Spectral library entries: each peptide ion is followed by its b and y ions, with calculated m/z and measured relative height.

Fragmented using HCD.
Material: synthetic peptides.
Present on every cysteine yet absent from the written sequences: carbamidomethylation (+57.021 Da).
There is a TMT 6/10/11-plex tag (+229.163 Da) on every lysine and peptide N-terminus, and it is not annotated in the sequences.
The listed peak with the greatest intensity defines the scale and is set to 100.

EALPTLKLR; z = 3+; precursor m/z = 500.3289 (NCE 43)
175.1190[100] = y(1)+;
288.2030[9] = y(2)+;
323.2341[3] = y(3)++;
359.2128[44] = b(1)+;
379.7761[5] = y(4)++;
430.2499[78] = b(2)+;
478.8264[32] = y(6)++;
535.3684[8] = y(7)++;
543.3340[70] = b(3)+;
570.8870[14] = y(8)++;
606.3918[18] = b(7)++;
640.3867[2] = b(4)+;
645.4609[3] = y(3)+;
662.9338[9] = b(8)++;
758.5450[3] = y(4)+;
854.5185[3] = b(6)+;
859.5927[3] = y(5)+;
956.6454[28] = y(6)+;
1069.7295[2] = y(7)+;
1140.7666[2] = y(8)+

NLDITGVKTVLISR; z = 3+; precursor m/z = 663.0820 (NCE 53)
175.1190[47] = y(1)+;
262.1510[13] = y(2)+;
344.2131[58] = b(1)+;
375.2350[6] = y(3)+;
457.2972[19] = b(2)+;
488.3191[9] = y(4)+;
572.3242[100] = b(3)+;
587.3875[9] = y(5)+;
650.4055[7] = b(8)++;
685.4082[12] = b(4)+;
688.4352[8] = y(6)+;
700.9293[3] = b(9)++;
786.4559[7] = b(5)+;
843.4774[15] = b(6)+;
942.5458[6] = b(7)+

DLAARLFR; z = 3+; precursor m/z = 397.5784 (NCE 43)
175.1190[54] = y(1)+;
296.1899[2] = y(4)++;
322.1874[21] = y(2)+;
331.7085[4] = y(5)++;
345.1971[100] = b(1)+;
367.2270[8] = y(6)++;
378.7319[23] = b(5)++;
423.7690[29] = y(7)++;
435.2714[23] = y(3)+;
458.2812[43] = b(2)+;
529.3184[23] = b(3)+;
600.3555[6] = b(4)+

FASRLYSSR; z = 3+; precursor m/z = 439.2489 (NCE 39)
175.1190[94] = y(1)+;
262.1510[15] = y(2)+;
346.2081[44] = b(4)++;
349.1830[69] = y(3)+;
377.2386[43] = b(1)+;
391.2194[7] = y(6)++;
402.7501[11] = b(5)++;
434.7354[6] = y(7)++;
448.2757[57] = b(2)+;
470.2540[29] = y(8)++;
484.2818[12] = b(6)++;
512.2463[100] = y(4)+;
527.7978[18] = b(7)++;
535.3077[34] = b(3)+;
571.3138[36] = b(8)++;
625.3304[55] = y(5)+

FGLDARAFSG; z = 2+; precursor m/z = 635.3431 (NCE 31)
163.0713[4] = y(2)+;
310.1397[2] = y(3)+;
377.2386[8] = b(1)+;
434.2601[4] = b(2)+;
445.2583[11] = b(6)++;
480.7769[2] = b(7)++;
547.3442[4] = b(3)+;
554.3110[5] = b(8)++;
597.8271[5] = b(9)++;
608.3151[100] = y(6)+;
662.3711[83] = b(4)+;
723.3420[3] = y(7)+;
733.4082[3] = b(5)+;
893.4476[9] = y(9)+

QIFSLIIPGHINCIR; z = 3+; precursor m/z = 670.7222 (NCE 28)
175.1190[2] = y(1)+;
358.2288[1] = b(1)+;
406.7134[12] = y(6)++;
435.2242[3] = y(7)++;
471.3128[2] = b(2)+;
483.7505[100] = y(8)++;
540.2925[11] = y(9)++;
562.2766[5] = y(4)+;
618.3813[2] = b(3)+;
668.4030[2] = b(10)++;
675.3607[4] = y(5)+;
705.4133[6] = b(4)+;
812.4196[1] = y(6)+;
818.4974[19] = b(5)+;
869.4410[3] = y(7)+;
931.5814[20] = b(6)+;
966.4938[35] = y(8)+;
1044.6655[10] = b(7)+;
1079.5779[2] = y(9)+